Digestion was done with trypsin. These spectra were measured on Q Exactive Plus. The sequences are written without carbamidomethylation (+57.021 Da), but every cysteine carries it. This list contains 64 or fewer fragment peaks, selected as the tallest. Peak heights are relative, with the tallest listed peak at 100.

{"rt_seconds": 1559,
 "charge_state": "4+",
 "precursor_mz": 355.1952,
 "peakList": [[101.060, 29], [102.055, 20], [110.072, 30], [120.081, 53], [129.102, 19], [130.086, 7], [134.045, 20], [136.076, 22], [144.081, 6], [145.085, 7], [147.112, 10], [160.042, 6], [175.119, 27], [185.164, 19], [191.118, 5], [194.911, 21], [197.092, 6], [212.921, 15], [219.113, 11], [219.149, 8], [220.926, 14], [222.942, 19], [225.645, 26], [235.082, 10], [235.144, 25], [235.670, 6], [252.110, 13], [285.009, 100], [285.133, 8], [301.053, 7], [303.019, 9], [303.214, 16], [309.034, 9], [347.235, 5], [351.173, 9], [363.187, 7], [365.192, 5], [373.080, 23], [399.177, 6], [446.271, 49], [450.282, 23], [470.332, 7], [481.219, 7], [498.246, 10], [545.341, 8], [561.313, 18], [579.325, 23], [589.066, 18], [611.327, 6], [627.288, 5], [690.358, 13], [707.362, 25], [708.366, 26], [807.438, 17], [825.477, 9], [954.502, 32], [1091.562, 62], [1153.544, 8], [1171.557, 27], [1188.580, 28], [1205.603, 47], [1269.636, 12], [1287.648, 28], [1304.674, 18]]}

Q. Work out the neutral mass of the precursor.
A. From (m/z − 1.00728) × 4 we get 1416.752 Da.

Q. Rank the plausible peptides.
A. LVNHFVEEFKR [very high, 99%]

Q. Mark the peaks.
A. {"102.055": "imm. E", "110.072": "imm. H", "120.081": "imm. F", "175.119": "y1", "185.164": "a2", "225.645": "y3^2+", "252.110": "int(NH)", "285.133": "int(HF)", "303.214": "y2", "399.177": "int(NHF)", "450.282": "y3", "498.246": "int(VNHF)", "561.313": "y4-H2O", "579.325": "y4", "611.327": "b5", "690.358": "y5-H2O", "708.366": "y5", "807.438": "y6", "954.502": "y7", "1091.562": "y8", "1188.580": "y9-NH3", "1205.603": "y9", "1287.648": "y10-NH3", "1304.674": "y10"}

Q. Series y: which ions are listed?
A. y1, y2, y3, y4, y5, y6, y7, y8, y9 and y10.